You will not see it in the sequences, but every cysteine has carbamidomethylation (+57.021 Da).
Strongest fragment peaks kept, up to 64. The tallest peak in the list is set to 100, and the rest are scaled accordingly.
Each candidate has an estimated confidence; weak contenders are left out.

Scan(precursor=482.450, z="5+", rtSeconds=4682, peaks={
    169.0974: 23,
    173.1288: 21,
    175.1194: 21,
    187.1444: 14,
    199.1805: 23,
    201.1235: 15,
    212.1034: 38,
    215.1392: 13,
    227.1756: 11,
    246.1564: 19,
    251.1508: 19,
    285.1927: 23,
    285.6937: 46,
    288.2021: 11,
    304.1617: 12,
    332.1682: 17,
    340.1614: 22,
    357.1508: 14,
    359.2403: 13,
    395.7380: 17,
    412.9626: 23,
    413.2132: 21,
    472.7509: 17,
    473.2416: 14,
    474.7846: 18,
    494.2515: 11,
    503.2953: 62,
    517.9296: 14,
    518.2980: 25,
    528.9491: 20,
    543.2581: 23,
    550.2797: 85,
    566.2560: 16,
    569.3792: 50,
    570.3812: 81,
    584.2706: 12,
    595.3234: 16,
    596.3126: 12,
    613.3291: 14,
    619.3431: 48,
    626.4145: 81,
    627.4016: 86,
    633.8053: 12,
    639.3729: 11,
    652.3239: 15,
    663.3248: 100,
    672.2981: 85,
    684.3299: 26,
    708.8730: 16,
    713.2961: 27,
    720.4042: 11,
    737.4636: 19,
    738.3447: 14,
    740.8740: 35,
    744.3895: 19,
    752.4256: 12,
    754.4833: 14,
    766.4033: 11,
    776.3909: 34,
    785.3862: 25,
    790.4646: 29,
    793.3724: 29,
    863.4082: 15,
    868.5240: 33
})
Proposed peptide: LLNASNFPAITVHGHM[Oxidation]KQEER
Reliability: firm
Theoretical neutral mass: 2407.2067 Da; Matched intensity: 22%; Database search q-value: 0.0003; Protein: ATP-dependent RNA helicase SUB2 (SUB2, Q07478); Location: 325-345; Taxon: Saccharomyces cerevisiae; Observed mass: 2407.214 Da
Peak annotations:
175.1194	y1
199.1805	a2
227.1756	b2
304.1617	y2
494.2515	y12 3+
517.9296	y13 3+
543.2581	y4-H2O
550.2797	y14 3+
584.2706	y9 2+
595.3234	b6-H2O
613.3291	b6
633.8053	y10 2+
684.3299	y11 2+
708.8730	y12-CH4SO 2+
740.8740	y12 2+
744.3895	y13-CH4SO 2+
776.3909	y13 2+
Another precursor seems to contribute: HDVVDM[Oxidation]ITGIGGSK [z=3] - y6 518.2980, b5 566.2560, y7 619.3431, b6 713.2961

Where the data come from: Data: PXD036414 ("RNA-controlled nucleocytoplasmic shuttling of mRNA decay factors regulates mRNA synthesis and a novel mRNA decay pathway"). The sample analysed here came from Saccharomyces cerevisiae. The study asks how nucleocytoplasmic shuttling of the yeast mRNA decay factor Xrn1, imported by the karyopherin Kap120 through two nuclear localization sequences, controls mRNA synthesis and decay. Proteomics runs profile the interactome of FLAG-tagged Xrn1 purified from yeast. Recorded for this sample: treatment: anti-FLAG pull-down (bait Xrn1-FLAG); extract: SDS-PAGE in-gel tryptic digest. Protein digestion was performed with trypsin. Which instrument and fragmentation? Q Exactive and HCD.